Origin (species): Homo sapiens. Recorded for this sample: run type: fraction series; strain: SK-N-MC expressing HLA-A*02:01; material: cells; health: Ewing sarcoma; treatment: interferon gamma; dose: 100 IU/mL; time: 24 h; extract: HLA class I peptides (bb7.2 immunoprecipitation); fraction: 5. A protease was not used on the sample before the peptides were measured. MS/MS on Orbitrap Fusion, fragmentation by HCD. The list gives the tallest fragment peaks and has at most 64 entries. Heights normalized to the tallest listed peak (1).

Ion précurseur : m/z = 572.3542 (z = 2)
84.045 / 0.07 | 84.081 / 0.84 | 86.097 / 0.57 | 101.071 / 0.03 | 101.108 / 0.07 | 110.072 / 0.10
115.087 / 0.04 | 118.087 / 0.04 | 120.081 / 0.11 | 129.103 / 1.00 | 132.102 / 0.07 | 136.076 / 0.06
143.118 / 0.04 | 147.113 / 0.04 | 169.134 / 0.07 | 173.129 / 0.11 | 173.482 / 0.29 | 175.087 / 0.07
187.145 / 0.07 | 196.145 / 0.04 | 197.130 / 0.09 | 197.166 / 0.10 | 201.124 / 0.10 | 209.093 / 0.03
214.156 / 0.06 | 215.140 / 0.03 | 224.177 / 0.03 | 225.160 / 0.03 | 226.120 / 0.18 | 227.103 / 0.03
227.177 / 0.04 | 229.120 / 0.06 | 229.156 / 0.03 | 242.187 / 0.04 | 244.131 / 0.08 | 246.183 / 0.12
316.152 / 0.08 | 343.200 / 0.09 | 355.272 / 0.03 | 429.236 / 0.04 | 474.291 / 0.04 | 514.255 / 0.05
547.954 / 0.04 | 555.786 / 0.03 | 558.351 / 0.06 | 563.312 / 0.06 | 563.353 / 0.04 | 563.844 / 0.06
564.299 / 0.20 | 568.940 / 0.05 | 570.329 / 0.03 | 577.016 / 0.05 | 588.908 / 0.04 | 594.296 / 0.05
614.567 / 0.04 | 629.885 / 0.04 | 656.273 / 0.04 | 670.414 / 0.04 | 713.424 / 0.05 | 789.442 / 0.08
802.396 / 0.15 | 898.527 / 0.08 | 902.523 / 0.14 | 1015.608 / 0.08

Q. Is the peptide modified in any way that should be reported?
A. Modifications to report: none.

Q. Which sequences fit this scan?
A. KLLSIDLDKV 0.99

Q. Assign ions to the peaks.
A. 84.081 imm K-NH3, 86.097 imm L/I, 101.108 a1, 118.087 y1, 224.177 b2-H2O, 225.160 b2-NH3, 229.156 y2-NH3, 242.187 b2, 246.183 y2, 316.152 int SID, 343.200 y3-H2O, 355.272 b3, 429.236 int LSID, 474.291 y4, 563.353 prec-H2O²⁺, 563.844 prec-NH3²⁺, 670.414 b6, 789.442 y7, 898.527 b8, 902.523 y8, 1015.608 y9